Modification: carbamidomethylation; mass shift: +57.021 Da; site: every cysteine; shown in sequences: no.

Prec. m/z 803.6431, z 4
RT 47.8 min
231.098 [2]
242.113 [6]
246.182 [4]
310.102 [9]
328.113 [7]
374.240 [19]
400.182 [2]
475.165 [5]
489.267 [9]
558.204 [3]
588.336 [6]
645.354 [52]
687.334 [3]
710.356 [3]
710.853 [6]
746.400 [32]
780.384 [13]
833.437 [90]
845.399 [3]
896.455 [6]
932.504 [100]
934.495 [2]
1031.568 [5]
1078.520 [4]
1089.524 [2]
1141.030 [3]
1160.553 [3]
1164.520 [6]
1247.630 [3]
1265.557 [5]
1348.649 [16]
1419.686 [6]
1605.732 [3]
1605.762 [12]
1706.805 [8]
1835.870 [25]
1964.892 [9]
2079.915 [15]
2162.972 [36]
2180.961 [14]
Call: TSAPNAHKDGVNGVAWTEEDTVVSTGVDGAVK
Confidence: almost certain
Modifications: none
Molecular formula: C136H215N39O51
Monoisotopic mass: 3210.5429 Da
Precursor error: +0.1 ppm
Matched intensity: 87%
Cleavages seen: 17 of 31
From protein: Anaphase-promoting complex subunit 4-like WD40 domain-containing protein (SMACR_06119, A0A8S8ZWC2)
Protein positions: 576-607
Species: Sordaria macrospora
Measured neutral mass: 3210.543 Da
Residues whose order the peaks leave open: T1-V11, N12-V14, G29-A30, V31-K32
What each peak is:
internal-TE: 231.10
b3-H2O: 242.11
y2: 246.18
y4: 374.24
internal-TEED: 475.17
y5: 489.27
y6: 588.34
y7: 645.35
b15^2+: 710.36
y8: 746.40
y9: 833.44
b17-NH3^2+: 845.40
y10: 932.50
y11: 1031.57
b11: 1078.52
y13: 1247.63
b14: 1348.65
b15: 1419.69
b16: 1605.76
b17: 1706.81
b18: 1835.87
b19: 1964.89
b20: 2079.92
b21-H2O: 2162.97
b21: 2180.96

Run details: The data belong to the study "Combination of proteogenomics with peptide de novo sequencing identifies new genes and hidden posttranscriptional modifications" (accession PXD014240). This sample is of Sordaria macrospora origin. Sample conditions: strain: R19027 (wild type); genotype: wild type; genome: PRJNA391581; material: mycelium; time: 7 days; medium: BMM liquid medium; method: trypsin digestion, pH 8. Enzyme: trypsin.